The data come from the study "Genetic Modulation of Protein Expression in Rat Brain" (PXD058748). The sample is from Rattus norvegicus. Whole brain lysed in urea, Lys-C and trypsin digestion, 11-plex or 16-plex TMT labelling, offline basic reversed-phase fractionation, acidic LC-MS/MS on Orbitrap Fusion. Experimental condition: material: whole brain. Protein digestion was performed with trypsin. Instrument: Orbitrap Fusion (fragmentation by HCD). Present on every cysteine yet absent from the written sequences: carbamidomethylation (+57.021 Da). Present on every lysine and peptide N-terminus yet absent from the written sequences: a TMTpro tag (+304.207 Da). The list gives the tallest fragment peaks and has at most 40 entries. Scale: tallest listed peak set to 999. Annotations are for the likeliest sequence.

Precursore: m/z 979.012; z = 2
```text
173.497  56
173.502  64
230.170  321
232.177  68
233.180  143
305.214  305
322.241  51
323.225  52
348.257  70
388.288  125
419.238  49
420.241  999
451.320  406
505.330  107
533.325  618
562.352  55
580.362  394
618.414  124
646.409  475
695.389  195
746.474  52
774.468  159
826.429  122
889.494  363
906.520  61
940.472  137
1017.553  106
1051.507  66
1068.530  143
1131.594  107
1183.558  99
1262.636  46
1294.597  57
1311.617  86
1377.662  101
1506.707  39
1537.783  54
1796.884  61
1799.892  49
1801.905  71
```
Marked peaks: 451.32 -> y1 +K, 580.36 -> y2 +E, 695.39 -> y3 +D, 826.43 -> y4 +M, 940.47 -> y5 +N, 1068.53 -> y6 +Q, 1183.56 -> y7 +D, 1311.62 -> y8 +Q, 1537.78 -> y10 +LI, 420.24 -> b1 +D, 533.33 -> b2 +L, 646.41 -> b3 +I, 774.47 -> b4 +Q, 889.49 -> b5 +D, 1017.55 -> b6 +Q, 1131.59 -> b7 +N, 1262.64 -> b8 +M, 1377.66 -> b9 +D, 1506.71 -> b10 +E, 562.35 -> y2-H2O, 1051.51 -> y6-NH3, 1294.60 -> y8-NH3, 505.33 -> a2, 618.41 -> a3, 746.47 -> a4, 305.21 -> intact tag
Candidate: DLIQDQNMDEK [0.99]
Modified residues: only the fixed ones
Chemical formula: C70[13C]14H139N17[15N]4O29S
Matched intensity: 81%
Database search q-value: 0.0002
Species: Rattus norvegicus
Observed mass: 1956.009 Da
Order taken from the database: none